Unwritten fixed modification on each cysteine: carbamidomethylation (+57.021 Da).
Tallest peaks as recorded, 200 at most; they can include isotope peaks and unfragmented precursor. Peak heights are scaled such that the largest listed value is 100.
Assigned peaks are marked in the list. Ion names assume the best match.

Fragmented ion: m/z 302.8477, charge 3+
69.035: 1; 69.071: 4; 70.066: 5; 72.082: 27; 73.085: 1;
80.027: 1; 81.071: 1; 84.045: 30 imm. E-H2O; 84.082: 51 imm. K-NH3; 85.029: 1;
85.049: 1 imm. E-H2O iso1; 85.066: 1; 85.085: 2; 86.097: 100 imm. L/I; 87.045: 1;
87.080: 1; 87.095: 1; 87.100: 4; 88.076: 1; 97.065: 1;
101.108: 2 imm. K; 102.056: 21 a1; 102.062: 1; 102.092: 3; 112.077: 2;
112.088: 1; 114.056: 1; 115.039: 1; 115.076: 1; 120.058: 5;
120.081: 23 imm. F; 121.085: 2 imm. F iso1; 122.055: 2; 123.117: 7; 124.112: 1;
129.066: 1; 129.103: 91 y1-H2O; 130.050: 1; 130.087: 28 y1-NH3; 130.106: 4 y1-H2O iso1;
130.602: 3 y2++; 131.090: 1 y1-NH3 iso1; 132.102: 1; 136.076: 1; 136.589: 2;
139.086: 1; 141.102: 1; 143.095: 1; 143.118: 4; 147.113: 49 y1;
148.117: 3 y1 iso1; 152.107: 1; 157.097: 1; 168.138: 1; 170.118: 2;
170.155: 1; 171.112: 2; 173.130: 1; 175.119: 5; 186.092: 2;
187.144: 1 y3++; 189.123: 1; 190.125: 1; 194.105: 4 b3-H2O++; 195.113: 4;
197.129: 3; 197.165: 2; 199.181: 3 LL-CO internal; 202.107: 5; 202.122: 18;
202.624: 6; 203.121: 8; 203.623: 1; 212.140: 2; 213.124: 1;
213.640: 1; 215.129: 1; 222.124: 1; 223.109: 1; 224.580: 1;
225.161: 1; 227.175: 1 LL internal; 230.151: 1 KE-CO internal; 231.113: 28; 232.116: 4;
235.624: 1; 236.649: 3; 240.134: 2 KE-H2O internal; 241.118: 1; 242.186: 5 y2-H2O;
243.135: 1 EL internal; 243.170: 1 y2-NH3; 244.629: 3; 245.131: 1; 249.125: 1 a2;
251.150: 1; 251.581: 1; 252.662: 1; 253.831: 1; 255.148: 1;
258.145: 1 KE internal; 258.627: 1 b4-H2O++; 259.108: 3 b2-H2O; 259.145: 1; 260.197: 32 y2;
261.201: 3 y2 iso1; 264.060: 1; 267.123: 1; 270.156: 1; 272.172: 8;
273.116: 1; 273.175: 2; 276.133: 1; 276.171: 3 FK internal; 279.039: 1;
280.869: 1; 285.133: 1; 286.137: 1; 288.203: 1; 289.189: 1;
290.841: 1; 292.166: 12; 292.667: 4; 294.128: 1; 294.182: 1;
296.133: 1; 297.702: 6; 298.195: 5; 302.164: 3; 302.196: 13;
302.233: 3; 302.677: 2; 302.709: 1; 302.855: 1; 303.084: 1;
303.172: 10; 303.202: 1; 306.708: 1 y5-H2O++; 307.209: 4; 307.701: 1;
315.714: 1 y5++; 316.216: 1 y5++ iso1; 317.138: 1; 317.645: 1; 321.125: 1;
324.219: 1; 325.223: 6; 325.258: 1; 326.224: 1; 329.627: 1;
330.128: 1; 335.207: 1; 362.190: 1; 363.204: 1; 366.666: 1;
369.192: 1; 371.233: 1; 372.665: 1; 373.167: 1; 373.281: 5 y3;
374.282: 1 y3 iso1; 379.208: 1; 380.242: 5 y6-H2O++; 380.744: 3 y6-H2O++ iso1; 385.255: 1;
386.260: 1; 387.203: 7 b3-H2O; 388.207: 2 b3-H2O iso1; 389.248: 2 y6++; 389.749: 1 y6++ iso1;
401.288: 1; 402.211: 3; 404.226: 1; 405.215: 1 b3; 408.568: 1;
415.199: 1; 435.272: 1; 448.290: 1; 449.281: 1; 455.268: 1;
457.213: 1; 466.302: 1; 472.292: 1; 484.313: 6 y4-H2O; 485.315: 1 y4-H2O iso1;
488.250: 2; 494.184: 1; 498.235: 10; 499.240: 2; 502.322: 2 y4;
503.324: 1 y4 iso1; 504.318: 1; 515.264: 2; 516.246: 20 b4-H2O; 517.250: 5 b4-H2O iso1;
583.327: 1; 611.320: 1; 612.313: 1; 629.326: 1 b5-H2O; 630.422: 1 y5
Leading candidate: EFKELLK (near certain, 99%)
Modifications: none
Molecular formula: C43H71N9O12
Monoisotopic mass: 905.5222 Da
Mass error: -1.0 ppm
Backbone bonds with an ion: 6 of 6
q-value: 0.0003
From protein: Eukaryotic translation initiation factor 2A (YGR054W, P53235)
Order not shown by the fragments: none

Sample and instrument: The origin of the sample is Saccharomyces cerevisiae. Sample conditions: treatment: anti-FLAG pull-down (bait Xrn1-FLAG); extract: SDS-PAGE in-gel tryptic digest. Proteolysis: trypsin. Fragmentation: HCD; instrument: Q Exactive.